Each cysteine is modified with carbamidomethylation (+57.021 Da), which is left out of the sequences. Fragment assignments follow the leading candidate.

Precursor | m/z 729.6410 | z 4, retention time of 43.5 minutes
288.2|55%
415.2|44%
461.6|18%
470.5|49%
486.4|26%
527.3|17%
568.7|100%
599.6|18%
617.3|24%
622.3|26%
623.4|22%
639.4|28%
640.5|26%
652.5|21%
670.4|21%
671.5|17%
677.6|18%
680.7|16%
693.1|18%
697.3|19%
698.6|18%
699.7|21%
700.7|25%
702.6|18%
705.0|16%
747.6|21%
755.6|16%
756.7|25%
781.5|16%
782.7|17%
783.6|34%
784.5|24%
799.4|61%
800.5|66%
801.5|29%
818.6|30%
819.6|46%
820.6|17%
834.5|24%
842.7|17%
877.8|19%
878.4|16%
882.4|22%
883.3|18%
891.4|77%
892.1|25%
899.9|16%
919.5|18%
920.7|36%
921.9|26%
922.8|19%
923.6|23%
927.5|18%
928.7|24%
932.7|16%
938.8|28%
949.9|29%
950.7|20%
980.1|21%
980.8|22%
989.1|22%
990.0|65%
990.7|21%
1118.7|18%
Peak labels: 702.6 = y6, 799.4 = y7, 1118.7 = y9, 891.4 = y17(2+), 989.1 = y19(2+), 877.8 = y25(3+), 920.7 = y26(3+), 415.2 = b3, 486.4 = b4, 670.4 = b6, 783.6 = b7, 470.5 = b8(2+), 568.7 = b10(2+), 899.9 = b18(2+), 781.5 = y7-H2O, 842.7 = y16(2+) or b16(2+)
Possible identities:
- REEAPSLRPVPPPISGGGYRPRPVTET (prob. 99%)
Modified residues: none; Chemical formula: C128H207N39O39; Theoretical neutral mass: 2914.5413 Da; Bond coverage: 11 of 26; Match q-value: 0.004; Observed mass: 2914.535 Da; Cleavage: one end was not made by the enzyme; Residues whose order the peaks leave open: P5-S6, P9-V10, P11-G18, Y19-R20, R22-T27

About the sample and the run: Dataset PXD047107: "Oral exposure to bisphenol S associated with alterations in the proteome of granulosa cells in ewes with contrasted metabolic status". Sample origin: Ovis aries. Experimental condition: strain: Ile-de-France; material: granulosa cells from preovulatory follicles; fraction: gel band 2. The enzyme used for digestion was trypsin. Note that the instrument was LTQ Orbitrap Velos. Expect fragment mass errors of up to 0.5 m/z.